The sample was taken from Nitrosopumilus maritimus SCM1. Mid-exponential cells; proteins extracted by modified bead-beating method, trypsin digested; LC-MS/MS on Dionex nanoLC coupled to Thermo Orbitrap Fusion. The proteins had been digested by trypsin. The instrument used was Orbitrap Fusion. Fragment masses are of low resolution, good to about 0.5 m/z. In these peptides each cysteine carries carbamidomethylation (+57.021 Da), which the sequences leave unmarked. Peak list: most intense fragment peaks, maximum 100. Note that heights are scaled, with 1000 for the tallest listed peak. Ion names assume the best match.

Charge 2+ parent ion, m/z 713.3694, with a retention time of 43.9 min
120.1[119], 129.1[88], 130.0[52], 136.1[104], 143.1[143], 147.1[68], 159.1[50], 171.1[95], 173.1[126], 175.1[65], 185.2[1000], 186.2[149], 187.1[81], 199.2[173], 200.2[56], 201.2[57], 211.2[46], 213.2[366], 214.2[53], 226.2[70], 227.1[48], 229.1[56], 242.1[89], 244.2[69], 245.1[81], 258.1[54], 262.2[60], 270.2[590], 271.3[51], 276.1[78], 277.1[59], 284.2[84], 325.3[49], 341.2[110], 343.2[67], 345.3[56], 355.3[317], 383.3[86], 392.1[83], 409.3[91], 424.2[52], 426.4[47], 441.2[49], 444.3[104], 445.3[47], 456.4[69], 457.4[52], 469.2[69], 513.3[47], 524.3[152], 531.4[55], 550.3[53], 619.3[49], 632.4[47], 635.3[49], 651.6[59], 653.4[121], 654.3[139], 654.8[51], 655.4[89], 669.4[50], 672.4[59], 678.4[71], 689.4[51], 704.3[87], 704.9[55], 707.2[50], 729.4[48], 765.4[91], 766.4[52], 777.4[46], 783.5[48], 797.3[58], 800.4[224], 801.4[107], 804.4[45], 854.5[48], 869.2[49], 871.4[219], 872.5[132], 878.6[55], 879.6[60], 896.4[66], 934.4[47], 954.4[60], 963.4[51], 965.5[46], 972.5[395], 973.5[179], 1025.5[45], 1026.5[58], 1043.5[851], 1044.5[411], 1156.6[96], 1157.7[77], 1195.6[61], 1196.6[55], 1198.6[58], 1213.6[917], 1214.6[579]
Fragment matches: 147.1 = y1; 262.2 = y2; 409.3 = y3; 524.3 = y4; 653.4 = y5; 800.4 = y6; 871.4 = y7; 972.5 = y8; 1043.5 = y9; 1156.6 = y10; 1213.6 = y11; 213.2 = b2; 270.2 = b3; 383.3 = b4; 129.1 = y1-H2O; 244.2 = y2-H2O; 245.1 = y2-NH3; 635.3 = y5-H2O; 854.5 = y7-NH3; 954.4 = y8-H2O; 1025.5 = y9-H2O; 1026.5 = y9-NH3; 1195.6 = y11-H2O; 185.2 = a2; 242.1 = a3; 355.3 = a4; 426.4 = a5; 704.3 = p-H2O(2+); 120.1 = Imm-F; 801.4 = y6 M+1; 872.5 = y7 M+1; 973.5 = y8 M+1; 1044.5 = y9 M+1; 1157.7 = y10 M+1; 1214.6 = y11 M+1
Plausible peptides:
1. VIGIATAFEDFDK - 99%
Modified residues: none
Calculated monoisotopic mass: 1424.7187 Da
Error: +3.9 ppm
Intensity explained: 65%
Cleavages seen: 11 of 12
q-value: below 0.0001
Protein: Alkyl hydroperoxide reductase/ Thiol specific antioxidant/ Mal allergen (Nmar_1252, A9A1G9)
Taxon: Nitrosopumilus maritimus
Observed mass: 1424.724 Da